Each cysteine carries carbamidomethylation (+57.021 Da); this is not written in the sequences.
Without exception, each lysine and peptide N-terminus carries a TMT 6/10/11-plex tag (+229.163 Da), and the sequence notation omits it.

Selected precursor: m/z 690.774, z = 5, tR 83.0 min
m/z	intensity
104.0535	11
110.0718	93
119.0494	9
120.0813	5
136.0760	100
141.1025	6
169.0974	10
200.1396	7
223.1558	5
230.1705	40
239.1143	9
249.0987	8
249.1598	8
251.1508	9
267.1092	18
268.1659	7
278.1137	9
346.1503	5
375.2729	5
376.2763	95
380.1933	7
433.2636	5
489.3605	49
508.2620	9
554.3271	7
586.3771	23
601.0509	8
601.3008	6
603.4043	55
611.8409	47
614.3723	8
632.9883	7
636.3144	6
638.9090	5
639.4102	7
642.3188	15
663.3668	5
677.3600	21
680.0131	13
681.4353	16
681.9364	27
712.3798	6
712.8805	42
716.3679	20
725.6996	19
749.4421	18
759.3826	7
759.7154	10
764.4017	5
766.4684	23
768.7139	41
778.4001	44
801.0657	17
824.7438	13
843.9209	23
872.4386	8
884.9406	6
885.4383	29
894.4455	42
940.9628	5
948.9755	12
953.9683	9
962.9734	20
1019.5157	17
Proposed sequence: YDKIEDMAMMTHLHEPAVLYNLK (99%)
Modified residues: only the fixed ones; Theoretical neutral mass: 3448.8166 Da; Intensity explained: 83%; Cleavages seen: 19 of 22; Neutral mass: 3448.834 Da
Identified fragments: 376.2763 is y1, 489.3605 is y2, 603.4043 is y3, 766.4684 is y4, 508.2620 is b2, 433.2636 is b3^2, 554.3271 is b5^2, 611.8409 is b6^2, 677.3600 is b7^2, 712.8805 is b8^2, 778.4001 is b9^2, 843.9209 is b10^2, 894.4455 is b11^2, 962.9734 is b12^2, 642.3188 is b12^3, 1019.5157 is b13^2, 680.0131 is b13^3, 725.6996 is b14^3, 768.7139 is b15^3, 801.0657 is b16^3, 824.7438 is b17^3, 586.3771 is y3-17, 749.4421 is y4-17, 885.4383 is b11-18^2, 953.9683 is b12-18^2, 141.1025 is int PA-28, 169.0974 is int PA, 223.1558 is int HL-28, 239.1143 is int TH, 249.0987 is int HE-18, 251.1508 is int HL, 267.1092 is int HE, 268.1659 is int PAV, 278.1137 is int YN, 380.1933 is int LHE, 104.0535 is Imm-M, 110.0718 is Imm-H, 136.0760 is Imm-Y, 230.1705 is tag ion

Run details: The material is from Mus musculus. Proteins were proteolysed with trypsin. The instrument was Q Exactive HF.